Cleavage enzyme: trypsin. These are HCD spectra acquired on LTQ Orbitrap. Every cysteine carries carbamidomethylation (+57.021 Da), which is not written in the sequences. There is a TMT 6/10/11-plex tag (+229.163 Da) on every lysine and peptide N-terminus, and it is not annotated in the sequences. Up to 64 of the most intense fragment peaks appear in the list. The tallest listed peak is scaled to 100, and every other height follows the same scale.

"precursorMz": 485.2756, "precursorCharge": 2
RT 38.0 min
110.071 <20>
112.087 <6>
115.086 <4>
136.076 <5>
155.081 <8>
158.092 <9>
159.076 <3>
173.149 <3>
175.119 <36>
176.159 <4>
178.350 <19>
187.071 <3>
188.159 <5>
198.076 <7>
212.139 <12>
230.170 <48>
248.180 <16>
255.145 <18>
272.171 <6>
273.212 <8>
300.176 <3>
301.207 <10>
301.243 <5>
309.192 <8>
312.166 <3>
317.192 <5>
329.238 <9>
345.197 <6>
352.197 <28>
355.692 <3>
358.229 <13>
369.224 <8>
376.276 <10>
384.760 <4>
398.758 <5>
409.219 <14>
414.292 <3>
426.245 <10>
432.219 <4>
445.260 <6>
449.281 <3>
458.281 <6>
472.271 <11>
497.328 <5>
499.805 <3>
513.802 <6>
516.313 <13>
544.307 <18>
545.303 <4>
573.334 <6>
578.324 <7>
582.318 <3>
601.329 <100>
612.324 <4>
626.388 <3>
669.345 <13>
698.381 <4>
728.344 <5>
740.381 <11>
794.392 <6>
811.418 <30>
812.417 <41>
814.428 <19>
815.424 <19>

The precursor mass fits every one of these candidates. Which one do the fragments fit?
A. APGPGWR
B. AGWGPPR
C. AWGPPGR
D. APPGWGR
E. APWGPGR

B, AGWGPPR. The b and y ions that match come to 3 for A, 11 for B, 5 for C, 3 for D and 3 for E.

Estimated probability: 0.99
Peak annotations: 601.329 = b4, 230.170 = whole tag, 175.119 = y1, 352.197 = y3-NH3, 544.307 = b3, 255.145 = y2-NH3, 409.219 = y4-NH3, 516.313 = a3, 358.229 = b2, 669.345 = y6, 301.207 = b1, 426.245 = y4, 158.092 = y1-NH3, 155.081 = internal GP, 273.212 = a1, 369.224 = y3, 112.087 = imm. R-NH3, 573.334 = a4, 272.171 = y2, 612.324 = y5, 698.381 = b5